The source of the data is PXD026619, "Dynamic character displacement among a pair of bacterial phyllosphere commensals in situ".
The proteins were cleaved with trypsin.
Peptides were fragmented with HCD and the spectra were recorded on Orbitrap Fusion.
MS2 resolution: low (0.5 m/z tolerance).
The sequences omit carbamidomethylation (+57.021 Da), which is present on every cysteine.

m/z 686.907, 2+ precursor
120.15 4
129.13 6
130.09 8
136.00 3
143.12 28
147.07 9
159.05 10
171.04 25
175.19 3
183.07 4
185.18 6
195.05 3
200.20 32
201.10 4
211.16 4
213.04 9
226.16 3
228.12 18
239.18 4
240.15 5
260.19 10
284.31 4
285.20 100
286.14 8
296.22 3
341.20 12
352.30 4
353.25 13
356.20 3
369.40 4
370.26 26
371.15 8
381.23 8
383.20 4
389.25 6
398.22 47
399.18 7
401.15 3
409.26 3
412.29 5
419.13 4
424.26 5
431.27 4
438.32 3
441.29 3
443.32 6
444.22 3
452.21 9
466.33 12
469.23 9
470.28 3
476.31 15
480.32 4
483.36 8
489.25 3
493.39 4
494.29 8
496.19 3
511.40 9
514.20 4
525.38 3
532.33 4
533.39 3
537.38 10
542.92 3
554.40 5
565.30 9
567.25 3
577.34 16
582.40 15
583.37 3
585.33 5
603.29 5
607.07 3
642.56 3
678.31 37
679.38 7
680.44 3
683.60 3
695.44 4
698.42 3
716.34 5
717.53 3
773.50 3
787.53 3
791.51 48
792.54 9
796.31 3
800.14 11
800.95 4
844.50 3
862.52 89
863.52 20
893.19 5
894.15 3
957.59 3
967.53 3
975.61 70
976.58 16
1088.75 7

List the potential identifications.
GINILAITTSEIK (very strong, 99%)

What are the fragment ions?
285.20 [b3], 862.52 [y8], 975.61 [y9], 791.51 [y7], 398.22 [b4], 143.12 [a2], 370.26 [a4], 171.04 [b2], 863.52 [y8 isotope], 976.58 [y9 isotope], 577.34 [y5], 582.40 [b6], 476.31 [y4], 260.19 [y2], 147.07 [y1], 511.40 [b5], 565.30 [b6-NH3], 792.54 [y7 isotope], 130.09 [y1-NH3], 483.36 [a5], 381.23 [b4-NH3], 494.29 [b5-NH3], 399.18 [b4 isotope], 1088.75 [y10], 129.13 [y1-H2O], 389.25 [y3], 554.40 [a6], 493.39 [b5-H2O], 695.44 [b7], 957.59 [y9-H2O], 844.50 [y8-H2O], 583.37 [b6 isotope], 773.50 [y7-H2O], 967.53 [b10-NH3]

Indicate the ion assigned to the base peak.
The peak at m/z 285.20 belongs to b3, i.e. the first 3 residues (GIN), charge 1+.

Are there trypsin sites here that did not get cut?
Count: 0.

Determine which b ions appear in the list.
b2, b3, b4, b5, b6 and b7.